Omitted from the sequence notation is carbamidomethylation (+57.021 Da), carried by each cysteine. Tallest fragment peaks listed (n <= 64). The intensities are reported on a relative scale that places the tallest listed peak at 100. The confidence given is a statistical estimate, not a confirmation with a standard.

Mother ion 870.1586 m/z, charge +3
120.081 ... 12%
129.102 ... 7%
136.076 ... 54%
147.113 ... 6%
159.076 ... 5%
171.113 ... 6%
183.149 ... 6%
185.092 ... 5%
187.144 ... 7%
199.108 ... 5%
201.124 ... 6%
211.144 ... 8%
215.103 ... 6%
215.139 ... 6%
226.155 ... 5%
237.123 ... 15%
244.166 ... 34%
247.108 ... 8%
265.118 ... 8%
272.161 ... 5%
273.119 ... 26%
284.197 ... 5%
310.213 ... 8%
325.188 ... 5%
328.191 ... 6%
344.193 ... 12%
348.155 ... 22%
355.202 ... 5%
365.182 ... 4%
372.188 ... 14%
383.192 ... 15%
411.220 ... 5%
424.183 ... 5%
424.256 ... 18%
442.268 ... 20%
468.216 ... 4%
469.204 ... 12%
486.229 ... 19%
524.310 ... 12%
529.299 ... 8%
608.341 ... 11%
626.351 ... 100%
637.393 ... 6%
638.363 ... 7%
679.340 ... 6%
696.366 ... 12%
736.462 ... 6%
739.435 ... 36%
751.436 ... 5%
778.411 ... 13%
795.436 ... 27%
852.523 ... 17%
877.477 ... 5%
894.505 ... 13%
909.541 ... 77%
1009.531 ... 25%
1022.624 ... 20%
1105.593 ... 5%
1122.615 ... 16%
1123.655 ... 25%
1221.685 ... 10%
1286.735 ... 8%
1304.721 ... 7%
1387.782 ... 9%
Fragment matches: 129.102 [y1-H2O], 136.076 [Y immonium], 147.113 [y1], 159.076 [b2], 171.113 [internal-LG], 183.149 [internal-PL-CO], 185.092 [internal-PS], 187.144 [internal-TL-CO], 199.108 [internal-PT], 201.124 [internal-VT], 211.144 [internal-PL], 215.103 [internal-VD], 215.139 [internal-TL], 226.155 [y2-H2O], 237.123 [internal-TY-CO], 244.166 [y2], 247.108 [internal-TY-H2O], 265.118 [internal-TY], 272.161 [internal-TLG], 273.119 [b3], 284.197 [internal-LGL], 310.213 [internal-PLV], 325.188 [internal-NPL], 344.193 [a4], 372.188 [b4], 383.192 [internal-PSPT], 424.256 [y4-H2O], 442.268 [y4], 468.216 [b5-H2O], 469.204 [b5-NH3], 486.229 [b5], 524.310 [internal-PLVVD], 529.299 [y5], 608.341 [y6-H2O], 626.351 [y6], 637.393 [internal-PLVVDL], 679.340 [b7-NH3], 696.366 [b7], 739.435 [y7], 778.411 [b8-NH3], 795.436 [b8], 852.523 [y8], 877.477 [b9-NH3], 894.505 [b9], 909.541 [y9], 1009.531 [b10], 1022.624 [y10], 1105.593 [b11-NH3], 1122.615 [b11], 1221.685 [b12], 1286.735 [y12], 1304.721 [b13-H2O], 1387.782 [y13]
Suggested sequence: TGNVNPLVVDLVTYTLGLLPSPTPK
Conf.: confident, 99%
Modifications: none
Chemical formula: C120H198N28O36
Intensity explained: 89%
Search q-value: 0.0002
Taxon: Gallus gallus
Neutral mass: 2607.454 Da

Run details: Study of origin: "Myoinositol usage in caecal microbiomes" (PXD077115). The sample originates from Gallus gallus. The proteins underwent trypsin digestion. These are HCD spectra acquired on Q Exactive HF.